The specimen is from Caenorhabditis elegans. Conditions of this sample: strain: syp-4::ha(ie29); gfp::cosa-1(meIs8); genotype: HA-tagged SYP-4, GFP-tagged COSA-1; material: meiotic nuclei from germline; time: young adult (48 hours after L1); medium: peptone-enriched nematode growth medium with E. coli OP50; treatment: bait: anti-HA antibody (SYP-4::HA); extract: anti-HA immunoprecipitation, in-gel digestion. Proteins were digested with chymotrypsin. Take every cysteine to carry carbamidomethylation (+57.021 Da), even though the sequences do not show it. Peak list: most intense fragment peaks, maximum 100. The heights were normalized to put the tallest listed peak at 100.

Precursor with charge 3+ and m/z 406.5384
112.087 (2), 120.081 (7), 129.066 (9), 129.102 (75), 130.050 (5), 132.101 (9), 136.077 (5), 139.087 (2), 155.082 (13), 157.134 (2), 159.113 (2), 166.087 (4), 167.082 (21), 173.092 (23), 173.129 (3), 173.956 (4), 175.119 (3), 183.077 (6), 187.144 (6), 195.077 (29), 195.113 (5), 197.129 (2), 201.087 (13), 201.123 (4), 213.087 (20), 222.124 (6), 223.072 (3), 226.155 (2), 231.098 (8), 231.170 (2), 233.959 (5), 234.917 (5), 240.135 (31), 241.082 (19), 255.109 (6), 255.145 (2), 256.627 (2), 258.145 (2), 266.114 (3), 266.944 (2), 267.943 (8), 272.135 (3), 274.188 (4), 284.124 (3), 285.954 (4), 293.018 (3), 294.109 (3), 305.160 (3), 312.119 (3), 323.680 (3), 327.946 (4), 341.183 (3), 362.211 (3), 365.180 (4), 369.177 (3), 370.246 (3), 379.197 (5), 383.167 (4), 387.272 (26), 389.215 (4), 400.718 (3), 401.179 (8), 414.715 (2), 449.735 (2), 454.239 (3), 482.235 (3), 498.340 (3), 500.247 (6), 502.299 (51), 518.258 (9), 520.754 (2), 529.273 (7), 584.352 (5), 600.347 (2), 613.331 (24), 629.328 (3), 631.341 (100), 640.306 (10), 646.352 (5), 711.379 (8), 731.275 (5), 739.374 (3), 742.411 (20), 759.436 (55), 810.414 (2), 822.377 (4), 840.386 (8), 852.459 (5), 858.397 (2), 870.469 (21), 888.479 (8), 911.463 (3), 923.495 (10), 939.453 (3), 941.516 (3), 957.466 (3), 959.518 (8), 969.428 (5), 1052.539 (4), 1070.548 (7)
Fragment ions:
m/z 132.10: y1
m/z 231.17: y2
m/z 387.27: y3
m/z 502.30: y4
m/z 631.34: y5
m/z 759.44: y6
m/z 888.48: y7
m/z 959.52: y8
m/z 370.25: y3-NH3
m/z 613.33: y5-H2O
m/z 742.41: y6-NH3
m/z 870.47: y7-H2O
m/z 1070.55: y9-H2O
m/z 241.08: b2-H2O
m/z 312.12: b3-H2O
m/z 969.43: b8-H2O
m/z 231.10: a2
m/z 173.09: internal EA-CO
m/z 183.08: internal EA-H2O
m/z 201.09: internal EA
m/z 240.14: internal EK-H2O
m/z 258.15: internal EK
m/z 272.14: internal DR
m/z 383.17: internal EDR-H2O
m/z 401.18: internal EDR
m/z 500.25: internal EDRV
m/z 529.27: internal KEDR
m/z 112.09: R-NH3 immonium
Peptide: EEAEKEDRVL
Probability: 0.99
Mods: none
Precursor mass error: -0.1 ppm
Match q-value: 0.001
Source protein: Ribosome biogenesis protein BOP1 homolog (Y48B6A.1, Q9U2A9)
Protein positions: 262-271